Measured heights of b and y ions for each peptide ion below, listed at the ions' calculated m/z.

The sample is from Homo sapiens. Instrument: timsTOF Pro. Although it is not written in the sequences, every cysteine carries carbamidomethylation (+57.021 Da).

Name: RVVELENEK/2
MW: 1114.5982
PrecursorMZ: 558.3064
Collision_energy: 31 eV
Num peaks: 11
276.155 486 y2
355.245 616 b3
390.198 252 y3
484.288 233 b4
597.372 710 b5
632.325 401 y5
726.414 999 b6
761.368 439 y6
840.457 383 b7
959.504 299 y8
969.500 971 b8

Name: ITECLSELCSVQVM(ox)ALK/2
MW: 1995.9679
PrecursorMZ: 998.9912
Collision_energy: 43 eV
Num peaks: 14
331.234 302 y3
478.269 841 y4
504.212 789 b4
577.338 697 y5
617.296 197 b5
704.328 828 b6
705.396 539 y6
833.371 171 b7
891.497 605 y8
946.455 276 b8
1051.527 131 y9
1164.612 999 y10
1293.654 592 y11
1380.686 618 y12

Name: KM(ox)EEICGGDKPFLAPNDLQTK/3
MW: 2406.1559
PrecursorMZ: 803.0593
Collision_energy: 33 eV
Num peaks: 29
376.219 401 y3
408.217 684 y7++
489.303 456 y4
534.223 346 b4
582.755 614 b10++
622.338 999 y11++
631.281 669 b11++
647.307 590 b5
704.815 488 b12++
718.373 362 y6
761.357 472 b13++
772.409 205 y14++
796.876 330 b14++
807.338 252 b6
815.426 873 y7
880.935 378 y16++
886.463 401 y8
921.380 732 b8
937.477 181 y17++
959.937 535 b17++
999.547 425 y9
1036.407 716 b9
1066.520 669 y19++
1080.509 440 b19++
1131.032 401 b20++
1140.038 385 y20++
1146.615 409 y10
1164.502 307 b10
1243.668 409 y11

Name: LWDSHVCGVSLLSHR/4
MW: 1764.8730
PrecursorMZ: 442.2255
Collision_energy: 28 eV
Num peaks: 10
312.178 358 y2
399.210 994 y3
478.208 331 b8++
512.294 999 y4
625.378 261 y5
639.289 293 b5
712.410 706 y6
868.500 423 y8
955.409 310 b8
1127.599 358 y10

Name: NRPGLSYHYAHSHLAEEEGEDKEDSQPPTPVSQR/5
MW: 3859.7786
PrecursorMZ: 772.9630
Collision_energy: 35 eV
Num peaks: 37
293.669 229 y5++
390.210 179 y3
392.719 211 y7++
441.246 922 y8++
463.236 194 b8++
489.278 179 y4
544.767 132 b9++
580.286 256 b10++
586.331 999 y5
606.304 162 y11++
625.342 209 b6
648.815 104 b11++
687.378 132 y6
692.331 457 b12++
760.861 288 b13++
784.431 395 y7
788.405 204 b7
817.403 127 b14++
852.921 129 b15++
881.484 532 y8
885.419 159 y16++
917.443 30 b16++
925.464 55 b8
949.940 112 y17++
981.964 97 b17++
1009.543 109 y9
1014.461 114 y18++
1046.485 296 b18++
1088.527 92 b9
1096.575 109 y10
1139.517 154 b20++
1159.564 30 b10
1197.031 122 b21++
1211.601 92 y11
1239.573 219 y22++
1296.623 119 b11
1387.137 50 y25++